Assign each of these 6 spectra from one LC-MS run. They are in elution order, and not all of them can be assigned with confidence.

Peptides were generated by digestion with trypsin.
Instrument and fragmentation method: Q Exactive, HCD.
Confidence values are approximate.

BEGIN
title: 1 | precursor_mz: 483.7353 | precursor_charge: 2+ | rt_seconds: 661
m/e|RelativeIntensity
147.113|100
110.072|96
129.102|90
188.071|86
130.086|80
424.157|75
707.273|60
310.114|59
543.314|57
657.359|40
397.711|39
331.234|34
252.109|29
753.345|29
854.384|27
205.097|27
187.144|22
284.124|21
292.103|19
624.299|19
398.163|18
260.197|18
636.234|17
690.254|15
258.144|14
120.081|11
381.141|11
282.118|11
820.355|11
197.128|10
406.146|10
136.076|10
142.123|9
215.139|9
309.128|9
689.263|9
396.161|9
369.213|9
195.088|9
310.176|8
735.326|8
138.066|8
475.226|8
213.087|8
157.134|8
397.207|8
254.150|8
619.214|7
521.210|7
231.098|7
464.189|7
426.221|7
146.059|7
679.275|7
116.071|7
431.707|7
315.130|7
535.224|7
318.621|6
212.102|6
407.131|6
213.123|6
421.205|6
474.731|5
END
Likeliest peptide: DGHNPDAIK
Confidence: secure, 99%
Other candidates: none in contention
Annotation: 110.07: imm(H), 129.10: y(1)-H2O, 130.09: y(1)-NH3, 147.11: y(1), 195.09: internal GH, 212.10: internal NP, 213.09: internal PD, 252.11: internal HN, 260.20: y(2), 282.12: a(3), 284.12: internal PDA, 292.10: b(3)-H2O, 309.13: internal GHN, 310.11: b(3), 318.62: b(6)²⁺, 331.23: y(3), 396.16: a(4), 397.21: internal PDAI, 397.71: y(7)²⁺, 406.15: b(4)-H2O, 407.13: b(4)-NH3, 424.16: b(4), 426.22: y(8)²⁺, 464.19: internal HNPD, 474.73: prec-H2O²⁺, 475.23: prec-NH3²⁺, 521.21: b(5), 543.31: y(5), 619.21: b(6)-NH3, 636.23: b(6), 657.36: y(6), 679.28: a(7), 689.26: b(7)-H2O, 690.25: b(7)-NH3, 707.27: b(7), 820.36: b(8)

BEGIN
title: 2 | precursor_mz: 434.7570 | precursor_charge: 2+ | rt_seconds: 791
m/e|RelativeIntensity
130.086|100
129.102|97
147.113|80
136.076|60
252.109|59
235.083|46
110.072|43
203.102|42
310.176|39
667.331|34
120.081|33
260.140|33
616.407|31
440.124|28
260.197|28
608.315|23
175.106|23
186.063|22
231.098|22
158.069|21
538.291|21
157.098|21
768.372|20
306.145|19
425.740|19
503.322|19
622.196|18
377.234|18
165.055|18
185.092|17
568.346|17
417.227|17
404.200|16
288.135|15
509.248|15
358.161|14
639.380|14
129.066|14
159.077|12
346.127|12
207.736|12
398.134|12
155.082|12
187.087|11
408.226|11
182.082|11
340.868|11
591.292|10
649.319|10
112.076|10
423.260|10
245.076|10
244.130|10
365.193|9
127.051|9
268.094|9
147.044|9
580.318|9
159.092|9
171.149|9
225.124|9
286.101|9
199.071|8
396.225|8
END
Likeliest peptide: NHLSGVLK via the M+1 peak
Confidence: secure, 99%
Other candidates: none in contention
Annotation: 110.07: imm(H), 129.10: y(1)-H2O, 130.09: y(1)-NH3, 147.11: y(1), 235.08: b(2)-NH3, 244.13: internal SGV, 252.11: b(2), 260.20: y(2), 365.19: b(3), 377.23: y(7)²⁺, 425.74: prec-NH3²⁺, 503.32: y(5), 509.25: b(5), 580.32: a(6), 591.29: b(6)-NH3, 608.32: b(6), 616.41: y(6)

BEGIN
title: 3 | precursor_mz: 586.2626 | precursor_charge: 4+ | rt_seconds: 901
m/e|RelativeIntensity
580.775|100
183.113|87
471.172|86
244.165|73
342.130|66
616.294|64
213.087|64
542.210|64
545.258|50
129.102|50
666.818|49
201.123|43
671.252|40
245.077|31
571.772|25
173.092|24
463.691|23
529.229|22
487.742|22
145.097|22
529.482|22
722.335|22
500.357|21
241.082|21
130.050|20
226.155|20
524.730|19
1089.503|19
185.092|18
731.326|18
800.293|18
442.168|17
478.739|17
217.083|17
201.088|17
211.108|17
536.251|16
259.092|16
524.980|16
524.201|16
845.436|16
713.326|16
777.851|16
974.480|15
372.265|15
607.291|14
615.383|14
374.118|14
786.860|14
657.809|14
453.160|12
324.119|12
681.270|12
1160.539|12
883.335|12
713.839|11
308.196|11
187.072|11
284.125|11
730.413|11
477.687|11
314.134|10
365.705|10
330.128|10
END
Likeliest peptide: EVPDEEAEE(-h2o)TAADEDDDKKPK
Confidence: uncertain, 40%
Other candidates: EVPDEEAEET(-h2o)AADEDDDKKPK - outside chance, 30%; EVPDEEAE(-h2o)ETAADEDDDKKPK - outside chance, 10%
Annotation for the first candidate: 129.10: y(1)-H2O, 145.10: internal TA-CO, 173.09: internal TA, 185.09: internal PD-CO, 187.07: internal AD, 201.09: internal EA, 201.12: a(2), 211.11: b(2)-H2O, 213.09: internal PD, 217.08: internal DE-CO, 226.16: y(2)-H2O, 241.08: internal EE(-h2o), 244.17: y(2), 245.08: internal DE, 259.09: internal EE, 284.13: internal E(-h2o)TA, 308.20: y(5)²⁺, 324.12: internal PDE-H2O, 330.13: internal EEA, 342.13: internal PDE, 365.71: y(6)²⁺, 372.27: y(3), 374.12: internal DEE, 471.17: internal PDEE, 478.74: y(8)-H2O²⁺, 487.74: y(8)²⁺, 500.36: y(4), 529.23: y(19)⁴⁺, 529.48: y(19)⁴⁺ iso1, 536.25: y(9)-H2O²⁺, 542.21: internal PDEEA, 545.26: y(9)²⁺, 571.77: y(10)-H2O²⁺, 580.78: y(10)²⁺, 607.29: y(11)-H2O²⁺, 615.38: y(5), 616.29: y(11)²⁺, 657.81: y(12)-H2O²⁺, 666.82: y(12)²⁺, 671.25: internal PDEEAE, 681.27: b(6)-H2O, 713.33: y(13)-H2O²⁺, 722.34: y(13)²⁺, 730.41: y(6), 777.85: y(14)-H2O²⁺, 786.86: y(14)²⁺, 845.44: y(7), 974.48: y(8), 1089.50: y(9), 1160.54: y(10)

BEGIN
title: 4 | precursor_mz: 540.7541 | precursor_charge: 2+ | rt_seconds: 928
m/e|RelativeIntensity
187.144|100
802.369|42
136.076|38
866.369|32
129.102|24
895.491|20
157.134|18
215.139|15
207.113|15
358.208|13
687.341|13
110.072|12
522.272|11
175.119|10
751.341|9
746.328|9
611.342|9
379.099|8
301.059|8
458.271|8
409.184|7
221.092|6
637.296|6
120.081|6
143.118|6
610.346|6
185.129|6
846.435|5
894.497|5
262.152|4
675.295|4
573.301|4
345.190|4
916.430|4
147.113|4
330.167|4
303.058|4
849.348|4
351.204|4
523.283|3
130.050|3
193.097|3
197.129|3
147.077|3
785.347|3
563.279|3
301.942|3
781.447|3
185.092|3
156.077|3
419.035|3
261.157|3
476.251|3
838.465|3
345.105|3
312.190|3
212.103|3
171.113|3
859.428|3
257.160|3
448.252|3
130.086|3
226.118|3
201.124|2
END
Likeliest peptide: YGLASDDPNK via the M+1 peak
Confidence: probable, 95%
Other candidates: none in contention
Annotation: 129.10: y(1)-H2O, 130.09: y(1)-NH3, 136.08: imm(Y), 147.11: y(1), 193.10: a(2), 221.09: b(2), 261.16: y(2), 358.21: y(3), 675.30: y(6), 746.33: y(7), 859.43: y(8), 916.43: y(9)

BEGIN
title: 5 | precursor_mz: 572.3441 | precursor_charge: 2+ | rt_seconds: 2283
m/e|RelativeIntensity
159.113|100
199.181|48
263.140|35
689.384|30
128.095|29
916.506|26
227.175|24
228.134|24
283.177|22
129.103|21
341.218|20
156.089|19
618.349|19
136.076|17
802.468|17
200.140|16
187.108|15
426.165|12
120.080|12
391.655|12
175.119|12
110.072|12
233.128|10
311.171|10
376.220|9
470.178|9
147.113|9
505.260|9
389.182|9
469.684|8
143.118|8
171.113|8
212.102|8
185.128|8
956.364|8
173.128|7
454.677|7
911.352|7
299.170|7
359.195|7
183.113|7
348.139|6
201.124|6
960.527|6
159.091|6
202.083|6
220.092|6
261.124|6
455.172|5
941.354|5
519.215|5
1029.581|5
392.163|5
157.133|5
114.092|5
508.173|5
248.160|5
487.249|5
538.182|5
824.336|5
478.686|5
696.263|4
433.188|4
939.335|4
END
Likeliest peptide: ILNLALEQTK via the M+1 peak
Confidence: secure, 99%
Other candidates: none in contention
Annotation: 129.10: y(1)-H2O, 147.11: y(1), 199.18: a(2), 227.18: b(2), 248.16: y(2), 299.17: internal NLA, 341.22: b(3), 359.20: y(3)-NH3, 376.22: y(3), 487.25: y(4)-H2O, 505.26: y(4), 618.35: y(5), 689.38: y(6), 802.47: y(7), 916.51: y(8)

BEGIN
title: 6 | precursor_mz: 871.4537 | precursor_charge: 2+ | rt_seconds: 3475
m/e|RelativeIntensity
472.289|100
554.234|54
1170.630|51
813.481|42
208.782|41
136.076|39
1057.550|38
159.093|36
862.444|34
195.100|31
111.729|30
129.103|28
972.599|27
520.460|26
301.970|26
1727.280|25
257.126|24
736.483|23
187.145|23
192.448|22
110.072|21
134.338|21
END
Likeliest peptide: QAGQWLEDVEIPLSR via the M+1 peak
Confidence: probable, 90%
Other candidates: none in contention
Annotation: 159.09: imm(W), 257.13: b(3), 472.29: y(4), 554.23: b(5)-NH3, 813.48: y(7), 862.44: prec-NH3²⁺, 1057.55: y(9), 1170.63: y(10)